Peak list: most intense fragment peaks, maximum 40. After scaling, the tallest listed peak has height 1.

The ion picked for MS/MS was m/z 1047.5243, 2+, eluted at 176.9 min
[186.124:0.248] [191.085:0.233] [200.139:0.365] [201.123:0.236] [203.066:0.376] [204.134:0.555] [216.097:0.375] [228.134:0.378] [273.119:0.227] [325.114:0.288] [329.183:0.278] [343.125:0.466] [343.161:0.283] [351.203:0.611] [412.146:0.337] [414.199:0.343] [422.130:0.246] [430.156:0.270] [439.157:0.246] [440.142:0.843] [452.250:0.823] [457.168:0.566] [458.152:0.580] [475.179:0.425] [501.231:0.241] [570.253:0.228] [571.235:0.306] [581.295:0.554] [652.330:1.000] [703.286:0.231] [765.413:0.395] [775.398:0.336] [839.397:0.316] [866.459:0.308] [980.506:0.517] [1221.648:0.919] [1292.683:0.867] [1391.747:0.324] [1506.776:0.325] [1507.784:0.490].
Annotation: 204.134 is y2+ +GK | 351.203 is y3+ +F | 452.250 is y4+ +T | 581.295 is y5+ +E | 652.330 is y6+ +A | 765.413 is y7+ +L | 866.459 is y8+ +T | 980.506 is y9+ +N | 1221.648 is y12+ +GAI | 1292.683 is y13+ +A | 1391.747 is y14+ +V | 1506.776 is y15+ +D | 203.066 is b2+ +SN(+0.98) | 475.179 is b5+ +GTN | 703.286 is b7+ +ID | 186.124 is y2-H2O+ | 343.125 is b4-H2O+ | 457.168 is b5-H2O+ | 458.152 is b5-NH3+ | 570.253 is b6-H2O+ | 571.235 is b6-NH3+ | 200.139 is int NI-CO | 216.097 is int TN | 228.134 is int NI | 273.119 is int GTN | 329.183 is int TNI | 343.161 is int NID | 1507.784 is y15+ isotope
What it could be:
1) SN(+0.98)GTNIDVAGAINTLAETFGK (prob. 0.95)
Modified residues: deamidation on N2; Chemical formula: C89H144N24O34; Explained intensity: 77%; Cleavages seen: 14 of 20; Protein's organism: Chlorobaculum tepidum; Precursor neutral mass: 2093.034 Da; Stretches of unproven order: S1-N2, G3-N5, G10-I12, G20-K21

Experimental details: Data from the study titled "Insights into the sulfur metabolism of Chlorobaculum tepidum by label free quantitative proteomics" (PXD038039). Species of origin: Chlorobaculum tepidum TLS. Recorded for this sample: material: whole cell lysate; time: 40 hours post incubation. Protease used: trypsin. MS/MS fragmentation: HCD.